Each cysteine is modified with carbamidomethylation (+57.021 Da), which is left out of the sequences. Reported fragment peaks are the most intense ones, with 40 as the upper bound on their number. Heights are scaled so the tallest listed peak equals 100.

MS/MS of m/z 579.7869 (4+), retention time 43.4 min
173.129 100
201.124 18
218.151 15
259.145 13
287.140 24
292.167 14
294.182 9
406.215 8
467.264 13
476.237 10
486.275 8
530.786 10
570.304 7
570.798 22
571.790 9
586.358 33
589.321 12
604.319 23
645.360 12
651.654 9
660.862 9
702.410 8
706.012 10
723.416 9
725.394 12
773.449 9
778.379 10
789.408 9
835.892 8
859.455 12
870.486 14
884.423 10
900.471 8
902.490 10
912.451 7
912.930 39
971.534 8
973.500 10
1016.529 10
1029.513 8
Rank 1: TVYKGPN[Deamidated]CIEHNEALLEEAK (almost certain)
Bonds covered: 13 of 19
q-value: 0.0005
Species: Homo sapiens
Assignments:
173.129,a2
201.124,b2
218.151,y2
292.167,internal-YK
476.237,y4
589.321,y5
651.654,y17+++
702.410,y6
706.012,y18+++
773.449,y7
778.379,y13++
835.892,y14++
884.423,y15++
902.490,y8
912.451,b16-NH3++
912.930,y16++
1016.529,y9

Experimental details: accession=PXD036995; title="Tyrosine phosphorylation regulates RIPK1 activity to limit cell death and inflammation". Sample from Homo sapiens. The sample: strain: HEK293T; material: cells; genotype: overexpression of Flag-tagged human RIPK1; treatment: anti-Flag pull-down of Flag-RIPK1; extract: anti-Flag immunoprecipitate, in-gel tryptic digest. Digestion: trypsin. Acquisition details: instrument Orbitrap Fusion, fragmentation HCD.